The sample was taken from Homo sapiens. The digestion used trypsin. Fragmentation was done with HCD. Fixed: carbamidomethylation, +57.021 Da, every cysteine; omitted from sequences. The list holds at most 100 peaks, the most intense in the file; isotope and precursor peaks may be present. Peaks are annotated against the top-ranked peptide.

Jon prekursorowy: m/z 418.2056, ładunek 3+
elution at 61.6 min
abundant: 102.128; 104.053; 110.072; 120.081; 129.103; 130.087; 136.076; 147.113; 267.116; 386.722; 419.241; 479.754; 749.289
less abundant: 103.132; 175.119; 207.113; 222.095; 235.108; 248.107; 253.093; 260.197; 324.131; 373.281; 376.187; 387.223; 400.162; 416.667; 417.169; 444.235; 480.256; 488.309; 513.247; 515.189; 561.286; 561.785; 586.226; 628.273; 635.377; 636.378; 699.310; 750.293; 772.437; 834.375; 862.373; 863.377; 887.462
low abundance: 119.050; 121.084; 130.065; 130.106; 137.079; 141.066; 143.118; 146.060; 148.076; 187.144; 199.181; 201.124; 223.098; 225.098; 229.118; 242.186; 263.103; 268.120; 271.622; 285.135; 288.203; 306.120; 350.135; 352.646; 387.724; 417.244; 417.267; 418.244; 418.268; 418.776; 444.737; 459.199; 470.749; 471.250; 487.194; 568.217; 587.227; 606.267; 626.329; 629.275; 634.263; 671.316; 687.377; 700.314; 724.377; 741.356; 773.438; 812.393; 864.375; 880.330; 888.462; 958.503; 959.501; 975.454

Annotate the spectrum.
  104.053 imm. M
  110.072 imm. H
  120.081 imm. F
  121.084 imm. F 13C
  129.103 y1-18
  130.087 y1-17
  130.106 y1-18 13C
  136.076 imm. Y
  137.079 imm. Y 13C
  147.113 y1
  187.144 y3(2+)
  201.124 int(DL-28)
  207.113 int(YA-28)
  225.098 int(N[Deamidated]H-28)
  229.118 int(DL)
  235.108 int(YA)
  242.186 y2-18
  253.093 int(N[Deamidated]H)
  260.197 y2
  263.103 int(FD)
  267.116 a2
  268.120 a2 13C
  285.135 int(HF)
  324.131 int(AN[Deamidated]H)
  350.135 int(YAN[Deamidated])
  373.281 y3
  376.187 int(FDL)
  386.722 y6(2+)
  387.223 y6(2+) 13C
  387.724 y6(2+) 13C2
  400.162 int(N[Deamidated]HF)
  444.235 y7(2+)
  444.737 y7(2+) 13C
  470.749 y8-18(2+)
  471.250 y8-18(2+) 13C
  479.754 y8(2+)
  480.256 y8(2+) 13C
  487.194 int(YAN[Deamidated]H)
  488.309 y4
  513.247 int(HFDL)
  515.189 int(N[Deamidated]HFD)
  561.286 y9(2+)
  561.785 y9(2+) 13C
  635.377 y5
  636.378 y5 13C
  772.437 y6
  773.438 y6 13C
  880.330 b7
  887.462 y7
  888.462 y7 13C
  958.503 y8
  959.501 y8 13C

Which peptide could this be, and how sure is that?
1) MYAN[Deamidated]HFDLLK (99%)

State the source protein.
Flavin-containing monooxygenase 1 (FMO1, Q01740), residues 93 to 102.

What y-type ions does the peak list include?
y1, y2, y3, y4, y5, y6, y7, y8 and y9.